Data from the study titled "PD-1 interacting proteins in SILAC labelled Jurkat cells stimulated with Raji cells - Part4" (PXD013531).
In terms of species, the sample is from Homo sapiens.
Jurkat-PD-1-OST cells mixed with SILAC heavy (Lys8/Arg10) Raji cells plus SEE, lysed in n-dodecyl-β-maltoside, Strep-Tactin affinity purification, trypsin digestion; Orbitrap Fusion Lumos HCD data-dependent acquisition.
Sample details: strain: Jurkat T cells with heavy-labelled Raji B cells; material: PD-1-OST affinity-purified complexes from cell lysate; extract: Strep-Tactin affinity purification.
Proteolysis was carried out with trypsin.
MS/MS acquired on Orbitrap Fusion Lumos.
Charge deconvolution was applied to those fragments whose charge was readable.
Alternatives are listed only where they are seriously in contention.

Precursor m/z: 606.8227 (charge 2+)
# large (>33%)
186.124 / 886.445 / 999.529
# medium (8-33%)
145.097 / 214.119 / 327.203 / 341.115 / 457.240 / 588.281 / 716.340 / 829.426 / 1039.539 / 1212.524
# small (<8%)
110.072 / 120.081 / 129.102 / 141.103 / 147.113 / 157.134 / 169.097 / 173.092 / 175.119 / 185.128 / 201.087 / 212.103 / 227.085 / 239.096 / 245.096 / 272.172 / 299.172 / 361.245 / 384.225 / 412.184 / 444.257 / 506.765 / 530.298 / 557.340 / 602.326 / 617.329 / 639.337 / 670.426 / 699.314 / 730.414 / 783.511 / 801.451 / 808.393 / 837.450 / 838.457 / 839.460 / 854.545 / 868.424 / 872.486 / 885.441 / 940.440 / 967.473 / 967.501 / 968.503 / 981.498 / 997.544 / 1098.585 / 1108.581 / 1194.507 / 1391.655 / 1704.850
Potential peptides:
1) NVIGLQMGTNR(+10.01)	0.99
Elemental formula: C43[13C]6H87N13[15N]4O16S; Theoretical neutral mass: 1211.6320 Da; Error: -1.0 ppm; Intensity explained: 63%; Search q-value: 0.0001; Source protein: Transgelin-2 (TAGLN2, P37802); Location: 172-182; Taxon: Homo sapiens; Order not fixed by the main ion series: N1-V2, G8-T9
Fragment ions: y1 (185.128) | a2 (186.124) | b2 (214.119) | y2 (299.172) | b3 (327.203) | b4 (384.225) | y4 (457.240) | y5 (588.281) | y6-NH3 (699.314) | y6 (716.340) | y7 (829.426) | y8 (886.445) | y9 (999.529)